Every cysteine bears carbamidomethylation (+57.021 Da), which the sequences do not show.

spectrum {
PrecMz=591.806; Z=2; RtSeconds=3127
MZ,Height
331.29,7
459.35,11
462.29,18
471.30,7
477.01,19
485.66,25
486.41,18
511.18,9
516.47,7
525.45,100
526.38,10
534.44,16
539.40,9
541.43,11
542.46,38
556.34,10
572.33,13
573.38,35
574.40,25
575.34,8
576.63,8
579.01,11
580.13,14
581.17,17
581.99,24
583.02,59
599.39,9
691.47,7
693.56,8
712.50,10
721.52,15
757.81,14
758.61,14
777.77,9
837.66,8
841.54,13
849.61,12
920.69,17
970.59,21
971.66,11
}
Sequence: VLEELHKAED - 0.99
Modifications: none
Calculated monoisotopic mass: 1181.5928 Da
Intensity explained: 50%
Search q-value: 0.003
Protein: Isoform 6 of Tropomyosin alpha-1 chain (TPM1, P09493-6)
Protein's organism: Homo sapiens
Specificity: one end was not made by the enzyme
Order not shown by the fragments: none
Fragment ions: 462.29 is y4; 471.30 is b4; 516.47 is b9-H2O 2+; 525.45 is b9 2+; 542.46 is y9 2+; 583.02 is precursor-H2O 2+; 599.39 is y5; 693.56 is a6; 712.50 is y6; 721.52 is b6; 841.54 is y7; 849.61 is b7; 920.69 is b8; 970.59 is y8; 971.66 is y8 isotope

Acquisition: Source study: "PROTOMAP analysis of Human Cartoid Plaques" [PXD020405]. Species sampled: Homo sapiens. Recorded for this sample: material: carotid atherosclerotic plaque tissue; clinical group: carotid atherosclerosis; method: SDS-PAGE in-gel tryptic digest, label-free LC-MS/MS; fraction: gel band 14. Protein cleavage by trypsin. Acquired with CID fragmentation. Low-resolution MS/MS; allow 0.5 m/z on fragment masses.